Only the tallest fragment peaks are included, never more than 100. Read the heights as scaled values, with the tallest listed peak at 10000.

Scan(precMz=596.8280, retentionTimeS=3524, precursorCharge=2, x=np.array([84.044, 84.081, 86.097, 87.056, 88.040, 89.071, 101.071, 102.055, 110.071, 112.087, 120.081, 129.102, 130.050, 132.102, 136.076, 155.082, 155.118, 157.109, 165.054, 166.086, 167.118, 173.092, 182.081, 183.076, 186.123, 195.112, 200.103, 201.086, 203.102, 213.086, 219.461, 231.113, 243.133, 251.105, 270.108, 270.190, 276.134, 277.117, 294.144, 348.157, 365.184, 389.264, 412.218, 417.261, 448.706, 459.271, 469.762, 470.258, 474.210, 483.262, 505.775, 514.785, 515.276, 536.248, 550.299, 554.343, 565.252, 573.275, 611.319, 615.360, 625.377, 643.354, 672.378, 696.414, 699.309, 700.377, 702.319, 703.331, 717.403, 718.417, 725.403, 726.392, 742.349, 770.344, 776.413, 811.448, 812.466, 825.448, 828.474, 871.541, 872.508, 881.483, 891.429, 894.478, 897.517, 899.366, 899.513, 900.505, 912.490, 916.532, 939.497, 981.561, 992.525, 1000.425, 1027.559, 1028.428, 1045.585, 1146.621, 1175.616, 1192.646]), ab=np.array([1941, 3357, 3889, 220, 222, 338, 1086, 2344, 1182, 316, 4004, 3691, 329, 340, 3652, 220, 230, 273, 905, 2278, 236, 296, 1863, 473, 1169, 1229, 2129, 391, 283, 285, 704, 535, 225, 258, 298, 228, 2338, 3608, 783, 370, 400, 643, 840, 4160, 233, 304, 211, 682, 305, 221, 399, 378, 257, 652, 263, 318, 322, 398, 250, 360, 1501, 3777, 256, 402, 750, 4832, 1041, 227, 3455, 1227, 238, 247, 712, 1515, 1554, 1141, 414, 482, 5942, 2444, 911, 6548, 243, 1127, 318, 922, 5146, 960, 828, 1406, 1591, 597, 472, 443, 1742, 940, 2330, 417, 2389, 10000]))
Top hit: RIFPEGKAQF, 0.99
Modifications: none
Elemental formula: C56H85N15O14
Precursor mass error: +1.2 ppm
Intensity explained: 51%
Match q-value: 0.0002
Observed mass: 1191.641 Da
Stretches of unproven order: R1-I2, P4-E5
Peak identities:
* 1192.65 = parent
* 828.47 = b7
* 899.51 = b8
* 700.38 = b6
* 417.26 = b3
* 120.08 = F immonium
* 86.10 = L/I immonium
* 643.35 = b5
* 277.12 = y2-NH3
* 84.08 = K-NH3 immonium
* 102.06 = E immonium
* 276.13 = y2-H2O
* 166.09 = y1
* 84.04 = E-H2O immonium
* 1027.56 = b9
* 811.45 = b7-NH3
* 101.07 = Q immonium
* 412.22 = internal PEGK
* 294.14 = y2
* 389.26 = a3
* 365.18 = y3
* 505.78 = b9-NH3++
* 348.16 = y3-NH3
* 615.36 = a5
* 112.09 = R-NH3 immonium
* 550.30 = y5
* 672.38 = a6
* 611.32 = internal PEGKAQ
* 270.19 = b2

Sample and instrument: Source species: Homo sapiens. No protease was used to prepare these peptides. The data come from orbitrap.